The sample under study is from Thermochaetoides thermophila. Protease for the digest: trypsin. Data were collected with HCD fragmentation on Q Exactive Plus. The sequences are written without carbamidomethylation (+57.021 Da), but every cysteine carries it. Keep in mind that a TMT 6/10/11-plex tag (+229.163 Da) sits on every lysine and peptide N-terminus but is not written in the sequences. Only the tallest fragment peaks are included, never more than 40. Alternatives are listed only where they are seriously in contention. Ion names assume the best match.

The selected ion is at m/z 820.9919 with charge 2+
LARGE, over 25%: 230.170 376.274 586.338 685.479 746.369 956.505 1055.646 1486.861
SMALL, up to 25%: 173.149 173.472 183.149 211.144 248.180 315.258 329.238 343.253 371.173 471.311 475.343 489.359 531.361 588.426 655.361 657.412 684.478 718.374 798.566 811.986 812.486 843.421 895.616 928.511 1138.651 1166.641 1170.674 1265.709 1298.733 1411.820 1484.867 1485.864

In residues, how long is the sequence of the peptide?
10 amino acid residues.

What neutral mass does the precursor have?
Neutral mass: 1639.969 Da; formula: (m/z − 1.00728) × 2.

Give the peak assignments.
m/z 376.274: y1+ +K
m/z 475.343: y2+ +V
m/z 588.426: y3+ +I
m/z 685.479: y4+ +P
m/z 798.566: y5+ +I
m/z 895.616: y6+ +P
m/z 1055.646: y7+ +C
m/z 1170.674: y8+ +D
m/z 1298.733: y9+ +Q
m/z 343.253: b1+ +L
m/z 471.311: b2+ +Q
m/z 586.338: b3+ +D
m/z 746.369: b4+ +C
m/z 843.421: b5+ +P
m/z 956.505: b6+ +I
m/z 1166.641: b8+ +PI
m/z 1265.709: b9+ +V
m/z 315.258: a1+
m/z 718.374: a4+
m/z 928.511: a6+
m/z 1138.651: a8+
m/z 811.986: p-H2O++
m/z 812.486: p-NH3++
m/z 183.149: int(PI-CO)
m/z 211.144: int(PI)
m/z 371.173: int(CPI)
m/z 230.170: tag ion

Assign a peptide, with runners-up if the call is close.
1. LQDCPIPIVK: 99%

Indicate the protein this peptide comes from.
ATP-grasp domain-containing protein (CTHT_0064190, G0SEL7, Chaetomium thermophilum), residues 162 to 171.

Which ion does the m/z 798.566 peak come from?
The peak at m/z 798.566 is y5+: the last 5 residues (IPIVK), charge 1+.